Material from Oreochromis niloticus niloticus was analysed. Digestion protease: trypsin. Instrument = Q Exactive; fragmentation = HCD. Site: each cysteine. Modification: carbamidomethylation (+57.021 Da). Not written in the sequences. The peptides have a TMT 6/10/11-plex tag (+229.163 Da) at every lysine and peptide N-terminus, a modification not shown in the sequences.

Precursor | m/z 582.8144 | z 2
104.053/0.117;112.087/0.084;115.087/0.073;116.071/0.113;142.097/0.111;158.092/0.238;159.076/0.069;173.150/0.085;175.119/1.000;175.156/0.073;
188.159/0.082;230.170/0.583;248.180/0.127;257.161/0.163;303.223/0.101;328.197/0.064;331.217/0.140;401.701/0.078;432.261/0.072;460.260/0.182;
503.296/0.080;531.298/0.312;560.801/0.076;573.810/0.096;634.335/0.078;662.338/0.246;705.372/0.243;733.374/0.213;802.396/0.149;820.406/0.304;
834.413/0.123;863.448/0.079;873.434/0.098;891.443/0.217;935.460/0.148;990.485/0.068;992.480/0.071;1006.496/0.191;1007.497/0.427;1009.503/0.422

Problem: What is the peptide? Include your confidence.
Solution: TEAMASAVR (near certain, 99%)

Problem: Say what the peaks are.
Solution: y1 +R 175.119, y4 +SAV 432.261, y5 +A 503.296, y6 +M 634.335, y7 +A 705.372, y8 +E 834.413, b1 +T 331.217, b2 +E 460.260, b3 +A 531.298, b4 +M 662.338, b5 +A 733.374, b6 +S 820.406, b7 +A 891.443, y1-NH3 158.092, y2-NH3 257.161, y3-NH3 328.197, b6-H2O 802.396, b7-H2O 873.434, a1 303.223, a7 863.448, precursor-H2O^2+ 573.810, AS internal 159.076, Imm-M 104.053, Imm-R-NH3 112.087, tag ion 230.170

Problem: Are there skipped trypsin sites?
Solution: None present.

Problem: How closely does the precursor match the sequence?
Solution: m/z calculated: 582.8159. Resulting error: -2.5 ppm.